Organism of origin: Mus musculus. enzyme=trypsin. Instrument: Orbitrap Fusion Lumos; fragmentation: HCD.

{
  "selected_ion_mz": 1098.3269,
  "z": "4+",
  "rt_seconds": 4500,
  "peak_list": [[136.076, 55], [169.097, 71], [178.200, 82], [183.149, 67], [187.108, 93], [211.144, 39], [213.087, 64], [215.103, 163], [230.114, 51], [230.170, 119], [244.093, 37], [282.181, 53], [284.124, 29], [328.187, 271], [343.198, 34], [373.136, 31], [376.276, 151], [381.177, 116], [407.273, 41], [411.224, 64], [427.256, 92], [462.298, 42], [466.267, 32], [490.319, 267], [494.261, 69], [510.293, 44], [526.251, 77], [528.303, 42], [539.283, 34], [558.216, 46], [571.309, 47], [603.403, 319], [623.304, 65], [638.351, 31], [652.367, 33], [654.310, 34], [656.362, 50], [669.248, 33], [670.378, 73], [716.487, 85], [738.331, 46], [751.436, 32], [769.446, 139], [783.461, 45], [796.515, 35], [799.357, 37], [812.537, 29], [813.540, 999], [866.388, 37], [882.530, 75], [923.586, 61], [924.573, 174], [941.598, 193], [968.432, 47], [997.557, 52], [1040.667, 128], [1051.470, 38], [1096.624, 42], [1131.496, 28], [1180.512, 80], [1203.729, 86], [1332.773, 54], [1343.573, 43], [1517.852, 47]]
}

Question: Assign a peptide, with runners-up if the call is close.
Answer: DVLVTQLLDVLNNEEAQLPDPAIEDQGQEYVQPILNK[+229.1629], 99%

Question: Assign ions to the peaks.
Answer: Imm-Y at 136.076 | PA internal at 169.097 | LP-CO internal at 183.149 | a2 at 187.108 | LP internal at 211.144 | PD internal at 213.087 | b2 at 215.103 | TQ internal at 230.114 | tag ion at 230.170 | NE internal at 244.093 | PAI internal at 282.181 | DPA internal at 284.124 | b3 at 328.187 | TQL internal at 343.198 | NEE internal at 373.136 | y1 at 376.276 | PDPA internal at 381.177 | y5++ at 407.273 | PAIE internal at 411.224 | b4 at 427.256 | y2 at 490.319 | PDPAI internal at 494.261 | b5-H2O at 510.293 | PAIED internal at 526.251 | b5 at 528.303 | y3 at 603.403 | PDPAIE internal at 623.304 | b6-H2O at 638.351 | PAIEDQ internal at 654.310 | b6 at 656.362 | y4 at 716.487 | b7-H2O at 751.436 | b7 at 769.446 | y5-NH3 at 796.515 | y5 at 813.540 | b8 at 882.530 | y6-NH3 at 924.573 | y6 at 941.598 | b9 at 997.557 | y7 at 1040.667 | b10 at 1096.624 | y8 at 1203.729 | y9 at 1332.773 | y11 at 1517.852

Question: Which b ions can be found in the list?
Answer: b2, b3, b4, b5, b6, b7, b8, b9 and b10.

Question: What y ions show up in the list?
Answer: y1, y2, y3, y4, y5, y6, y7, y8, y9 and y11.

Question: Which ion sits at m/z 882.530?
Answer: At m/z 882.530: b8, corresponding to the first 8 residues (DVLVTQLL), charge 1+.